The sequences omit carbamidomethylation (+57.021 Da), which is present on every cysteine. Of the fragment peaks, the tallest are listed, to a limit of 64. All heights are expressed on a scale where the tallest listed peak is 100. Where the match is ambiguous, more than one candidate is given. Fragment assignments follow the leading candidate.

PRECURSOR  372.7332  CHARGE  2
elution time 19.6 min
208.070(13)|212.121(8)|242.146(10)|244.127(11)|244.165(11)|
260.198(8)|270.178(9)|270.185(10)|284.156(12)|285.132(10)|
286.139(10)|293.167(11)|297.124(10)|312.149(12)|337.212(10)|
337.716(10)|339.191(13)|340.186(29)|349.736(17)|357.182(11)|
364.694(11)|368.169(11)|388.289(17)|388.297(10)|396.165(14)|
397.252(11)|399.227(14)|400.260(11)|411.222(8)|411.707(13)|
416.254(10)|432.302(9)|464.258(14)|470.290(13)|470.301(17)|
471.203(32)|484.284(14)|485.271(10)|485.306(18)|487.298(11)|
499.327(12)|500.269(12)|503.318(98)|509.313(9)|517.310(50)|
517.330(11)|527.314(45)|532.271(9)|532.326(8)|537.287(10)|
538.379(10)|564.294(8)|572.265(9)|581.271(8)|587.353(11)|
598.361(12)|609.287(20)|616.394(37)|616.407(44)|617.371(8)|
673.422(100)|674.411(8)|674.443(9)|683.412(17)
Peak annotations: 260.20 -> y2 | 388.29 -> y3 | 503.32 -> y4 | 616.41 -> y5 | 673.42 -> y6 | 337.21 -> y6++ | 242.15 -> b3 | 357.18 -> b4 | 485.27 -> b5 | 598.36 -> b6 | 485.31 -> y4-H2O | 286.14 -> internal GLD
Best match: AGLDKLK
Posterior probability: 0.80
Not ruled out: AGIDKLK (prob. 0.15)
Mass alone cannot separate the I and L versions.
Neutral mass: 743.452 Da

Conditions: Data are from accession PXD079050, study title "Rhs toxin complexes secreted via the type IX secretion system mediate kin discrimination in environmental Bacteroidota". Material from Chryseobacterium nematophagum was analysed. The study asks how Rhs toxin complexes (RtnA, RtnB, RtnC) of Chryseobacterium nematophagum are secreted and whether secretion depends on the type IX secretion system. Culture supernatant proteins (secretomes) from wild type and a T9SS mutant were compared by label-free proteomics, three replicates each. Sample details: material: culture supernatant (secreted proteins); time: overnight culture; extract: TCA precipitation. Digestion of the proteins employed trypsin. The mass spectrometer was timsTOF HT.